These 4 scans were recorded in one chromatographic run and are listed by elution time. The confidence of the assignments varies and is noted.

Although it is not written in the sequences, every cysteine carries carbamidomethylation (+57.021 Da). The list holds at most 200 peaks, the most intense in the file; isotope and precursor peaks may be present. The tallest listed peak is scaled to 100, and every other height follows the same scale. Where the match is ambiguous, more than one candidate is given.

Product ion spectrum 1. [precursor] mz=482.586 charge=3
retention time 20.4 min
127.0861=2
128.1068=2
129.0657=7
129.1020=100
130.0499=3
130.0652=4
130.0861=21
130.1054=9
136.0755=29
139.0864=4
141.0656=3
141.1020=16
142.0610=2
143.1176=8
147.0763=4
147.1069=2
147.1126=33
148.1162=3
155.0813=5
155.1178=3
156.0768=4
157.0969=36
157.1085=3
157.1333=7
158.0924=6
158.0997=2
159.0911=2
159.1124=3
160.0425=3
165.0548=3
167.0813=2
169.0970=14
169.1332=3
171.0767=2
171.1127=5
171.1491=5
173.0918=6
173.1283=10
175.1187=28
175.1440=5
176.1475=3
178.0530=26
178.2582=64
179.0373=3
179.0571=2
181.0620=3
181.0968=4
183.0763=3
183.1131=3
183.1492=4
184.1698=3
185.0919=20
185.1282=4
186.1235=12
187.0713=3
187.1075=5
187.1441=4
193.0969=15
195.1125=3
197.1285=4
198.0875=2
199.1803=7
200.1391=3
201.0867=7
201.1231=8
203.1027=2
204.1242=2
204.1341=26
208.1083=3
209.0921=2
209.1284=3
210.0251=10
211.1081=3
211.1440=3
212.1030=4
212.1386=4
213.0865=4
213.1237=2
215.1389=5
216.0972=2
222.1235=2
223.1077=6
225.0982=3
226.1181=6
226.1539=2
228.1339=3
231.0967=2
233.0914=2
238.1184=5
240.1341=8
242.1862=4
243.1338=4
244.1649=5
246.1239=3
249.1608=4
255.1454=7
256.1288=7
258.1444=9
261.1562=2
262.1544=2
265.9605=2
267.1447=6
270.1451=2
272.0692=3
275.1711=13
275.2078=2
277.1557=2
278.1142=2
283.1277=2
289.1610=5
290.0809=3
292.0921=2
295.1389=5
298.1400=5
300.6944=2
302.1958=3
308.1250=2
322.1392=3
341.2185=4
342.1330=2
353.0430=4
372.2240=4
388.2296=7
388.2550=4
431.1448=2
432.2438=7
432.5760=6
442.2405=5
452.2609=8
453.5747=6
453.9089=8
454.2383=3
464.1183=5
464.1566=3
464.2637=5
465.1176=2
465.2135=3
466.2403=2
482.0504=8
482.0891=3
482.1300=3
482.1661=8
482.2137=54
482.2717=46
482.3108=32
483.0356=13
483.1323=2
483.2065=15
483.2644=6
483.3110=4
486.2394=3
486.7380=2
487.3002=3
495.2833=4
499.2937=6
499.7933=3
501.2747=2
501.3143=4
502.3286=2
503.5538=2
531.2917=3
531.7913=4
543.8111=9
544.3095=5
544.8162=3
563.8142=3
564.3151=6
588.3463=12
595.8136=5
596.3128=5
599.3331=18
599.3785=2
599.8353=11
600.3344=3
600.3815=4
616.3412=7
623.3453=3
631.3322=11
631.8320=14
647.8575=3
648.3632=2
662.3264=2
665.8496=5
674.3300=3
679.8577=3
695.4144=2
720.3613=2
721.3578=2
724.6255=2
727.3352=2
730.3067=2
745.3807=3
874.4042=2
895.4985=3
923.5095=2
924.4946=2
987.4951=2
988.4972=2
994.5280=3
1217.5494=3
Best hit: SPAEIERM[Oxidation]QIAGK
Chance of being right: 95%
Modified residues: oxidation on M8
Explained intensity: 30%
Protein: Xaa-Pro aminopeptidase 3 (XPNPEP3, Q9NQH7)
Annotated peaks:
- 129.10: y1-H2O
- 130.09: y1-NH3
- 147.11: y1
- 148.12: y1 isotope
- 157.10: a2
- 167.08: b2-H2O
- 185.09: b2
- 186.12: y2-H2O
- 187.11: y2-NH3
- 204.13: y2
- 228.13: a3
- 238.12: b3-H2O
- 256.13: b3
- 258.14: y3-NH3
- 275.17: y3
- 298.14: int. PAE
- 388.26: y4
- 453.57: y12 3+
- 453.91: y12 3+ isotope
- 466.24: y8-NH3 2+
- 499.29: y9-CH4SO 2+
- 499.79: y9-CH4SO 2+ isotope
- 531.29: y9 2+
- 563.81: y10-CH4SO 2+
- 595.81: y10 2+
- 596.31: y10 2+ isotope
- 599.33: y11-CH4SO 2+
- 599.84: y11-CH4SO 2+ isotope
- 600.33: y11-CH4SO 2+ 2nd isotope
- 631.33: y11 2+
- 631.83: y11 2+ isotope
- 647.86: y12-CH4SO 2+
- 648.36: y12-CH4SO 2+ isotope
- 679.86: y12 2+

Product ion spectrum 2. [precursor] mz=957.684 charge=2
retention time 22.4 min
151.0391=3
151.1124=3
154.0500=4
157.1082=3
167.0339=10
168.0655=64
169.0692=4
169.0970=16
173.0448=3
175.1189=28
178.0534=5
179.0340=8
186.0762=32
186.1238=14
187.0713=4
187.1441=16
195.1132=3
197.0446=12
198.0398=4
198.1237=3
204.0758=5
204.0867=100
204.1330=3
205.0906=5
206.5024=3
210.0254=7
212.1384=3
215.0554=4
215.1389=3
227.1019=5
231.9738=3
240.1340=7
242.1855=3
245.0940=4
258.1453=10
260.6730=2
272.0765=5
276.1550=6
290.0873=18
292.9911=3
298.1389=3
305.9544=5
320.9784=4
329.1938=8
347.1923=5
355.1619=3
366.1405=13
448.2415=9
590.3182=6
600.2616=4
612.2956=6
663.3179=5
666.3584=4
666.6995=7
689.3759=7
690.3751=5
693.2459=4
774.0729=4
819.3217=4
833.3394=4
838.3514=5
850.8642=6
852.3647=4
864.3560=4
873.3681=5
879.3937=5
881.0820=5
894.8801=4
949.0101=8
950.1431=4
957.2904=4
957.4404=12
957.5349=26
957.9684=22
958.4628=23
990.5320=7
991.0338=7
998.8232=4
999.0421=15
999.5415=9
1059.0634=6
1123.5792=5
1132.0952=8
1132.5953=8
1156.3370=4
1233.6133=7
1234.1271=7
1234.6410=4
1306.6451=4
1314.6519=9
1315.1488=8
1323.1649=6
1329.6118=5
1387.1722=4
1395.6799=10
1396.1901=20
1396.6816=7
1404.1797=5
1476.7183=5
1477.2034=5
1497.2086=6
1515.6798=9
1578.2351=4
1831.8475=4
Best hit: unidentified

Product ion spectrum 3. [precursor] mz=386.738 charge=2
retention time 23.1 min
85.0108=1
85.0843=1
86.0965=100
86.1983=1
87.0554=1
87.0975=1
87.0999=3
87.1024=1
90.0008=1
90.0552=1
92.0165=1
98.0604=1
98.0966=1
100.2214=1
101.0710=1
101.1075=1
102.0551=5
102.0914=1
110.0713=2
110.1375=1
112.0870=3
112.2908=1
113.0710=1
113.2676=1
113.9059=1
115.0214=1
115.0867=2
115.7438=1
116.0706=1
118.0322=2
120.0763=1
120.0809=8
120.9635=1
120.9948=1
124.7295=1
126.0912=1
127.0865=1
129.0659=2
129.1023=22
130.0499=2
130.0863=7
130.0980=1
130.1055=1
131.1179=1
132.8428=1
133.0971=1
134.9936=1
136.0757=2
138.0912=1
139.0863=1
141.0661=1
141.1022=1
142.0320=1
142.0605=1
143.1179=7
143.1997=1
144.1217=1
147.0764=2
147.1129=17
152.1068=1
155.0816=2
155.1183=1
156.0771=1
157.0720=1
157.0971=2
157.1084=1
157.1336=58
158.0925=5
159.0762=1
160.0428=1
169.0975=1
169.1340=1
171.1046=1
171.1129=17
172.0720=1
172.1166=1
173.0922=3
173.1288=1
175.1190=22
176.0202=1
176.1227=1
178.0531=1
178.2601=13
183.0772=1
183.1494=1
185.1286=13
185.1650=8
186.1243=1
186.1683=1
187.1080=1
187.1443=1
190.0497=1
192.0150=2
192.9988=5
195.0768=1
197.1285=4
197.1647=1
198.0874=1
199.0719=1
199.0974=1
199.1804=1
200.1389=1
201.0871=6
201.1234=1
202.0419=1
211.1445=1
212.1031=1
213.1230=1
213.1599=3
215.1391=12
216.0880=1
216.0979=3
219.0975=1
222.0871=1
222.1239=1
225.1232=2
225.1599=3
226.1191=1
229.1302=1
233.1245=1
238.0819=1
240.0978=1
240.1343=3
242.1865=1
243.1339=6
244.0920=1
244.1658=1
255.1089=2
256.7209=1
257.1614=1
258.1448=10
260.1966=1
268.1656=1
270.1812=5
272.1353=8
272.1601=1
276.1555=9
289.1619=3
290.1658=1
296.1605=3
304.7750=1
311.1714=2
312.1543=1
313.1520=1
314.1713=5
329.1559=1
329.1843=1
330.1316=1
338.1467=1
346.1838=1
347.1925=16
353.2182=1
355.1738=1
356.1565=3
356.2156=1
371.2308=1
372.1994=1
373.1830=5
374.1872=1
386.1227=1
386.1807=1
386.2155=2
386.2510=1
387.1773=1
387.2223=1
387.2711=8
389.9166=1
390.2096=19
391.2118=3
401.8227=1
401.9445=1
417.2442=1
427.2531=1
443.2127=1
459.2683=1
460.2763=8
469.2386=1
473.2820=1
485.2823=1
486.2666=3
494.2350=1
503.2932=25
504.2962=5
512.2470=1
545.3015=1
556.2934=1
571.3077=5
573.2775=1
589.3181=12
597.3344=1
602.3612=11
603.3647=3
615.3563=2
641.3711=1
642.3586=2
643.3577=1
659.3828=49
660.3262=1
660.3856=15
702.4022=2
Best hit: IGVITNR
Chance of being right: 95%
Modified residues: none
Explained intensity: 53%
Protein: Small ribosomal subunit protein eS4, X isoform (RPS4X, P62701)
Annotated peaks:
- 86.10: immonium L/I
- 87.06: immonium N
- 112.09: immonium R-NH3
- 129.10: int. GV-CO
- 143.12: a2
- 144.12: a2 isotope
- 157.10: int. GV
- 157.11: y1-H2O
- 158.09: y1-NH3
- 171.11: b2
- 172.12: b2 isotope
- 175.12: y1
- 176.12: y1 isotope
- 185.17: int. VI-CO
- 186.17: int. VI-CO isotope
- 187.14: int. IT-CO
- 197.13: int. IT-H2O
- 198.09: int. TN-H2O
- 213.16: int. VI
- 215.14: int. IT
- 216.10: int. TN
- 242.19: a3
- 270.18: b3
- 272.14: y2-NH3
- 289.16: y2
- 290.17: y2 isotope
- 311.17: int. ITN-H2O
- 329.18: int. ITN
- 371.23: int. GVIT
- 372.20: y3-H2O
- 373.18: y3-NH3
- 374.19: y3-NH3 isotope
- 390.21: y3
- 391.21: y3 isotope
- 485.28: y4-H2O
- 486.27: y4-NH3
- 503.29: y4
- 504.30: y4 isotope
- 602.36: y5
- 603.36: y5 isotope
- 641.37: y6-H2O
- 642.36: y6-NH3
- 643.36: y6-NH3 isotope
- 659.38: y6
- 660.39: y6 isotope

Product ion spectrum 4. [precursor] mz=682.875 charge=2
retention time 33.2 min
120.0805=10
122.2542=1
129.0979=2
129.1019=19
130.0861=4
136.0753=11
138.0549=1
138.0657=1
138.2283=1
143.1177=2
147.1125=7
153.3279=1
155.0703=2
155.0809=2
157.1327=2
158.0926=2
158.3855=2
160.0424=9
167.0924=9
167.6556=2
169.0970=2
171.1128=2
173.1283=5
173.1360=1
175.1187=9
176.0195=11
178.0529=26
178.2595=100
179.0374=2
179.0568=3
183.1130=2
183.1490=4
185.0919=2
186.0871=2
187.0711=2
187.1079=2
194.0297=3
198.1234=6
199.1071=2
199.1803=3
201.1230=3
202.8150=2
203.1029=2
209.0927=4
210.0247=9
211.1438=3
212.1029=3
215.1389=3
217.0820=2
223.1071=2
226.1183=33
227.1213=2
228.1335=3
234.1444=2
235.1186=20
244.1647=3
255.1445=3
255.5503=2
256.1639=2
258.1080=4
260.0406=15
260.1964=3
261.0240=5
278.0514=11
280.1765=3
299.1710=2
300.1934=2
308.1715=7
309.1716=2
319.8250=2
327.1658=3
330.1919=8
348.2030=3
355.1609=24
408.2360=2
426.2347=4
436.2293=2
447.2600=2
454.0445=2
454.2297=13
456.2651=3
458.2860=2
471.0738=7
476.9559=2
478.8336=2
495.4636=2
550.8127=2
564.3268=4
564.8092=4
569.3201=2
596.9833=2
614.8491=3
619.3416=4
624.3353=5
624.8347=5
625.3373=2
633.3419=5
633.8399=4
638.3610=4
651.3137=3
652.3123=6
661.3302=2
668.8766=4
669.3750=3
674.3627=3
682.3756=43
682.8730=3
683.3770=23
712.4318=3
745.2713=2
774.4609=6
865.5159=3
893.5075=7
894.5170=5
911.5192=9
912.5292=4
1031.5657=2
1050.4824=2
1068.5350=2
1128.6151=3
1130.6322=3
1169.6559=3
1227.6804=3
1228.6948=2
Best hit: unidentified

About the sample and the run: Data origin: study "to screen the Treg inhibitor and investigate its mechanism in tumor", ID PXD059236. The sample was sourced from Homo sapiens. Sample conditions: strain: HEK293T expressing RUNX1-Clu-Myc; genotype: overexpression of RUNX1-Clu-Myc; treatment: MG132 then Lanatoside C; dose: MG132 5 µM; time: MG132 1 h, then Lanatoside C 6 h. Proteins were proteolysed with trypsin. Spectra from Orbitrap Fusion Lumos, fragmentation method HCD.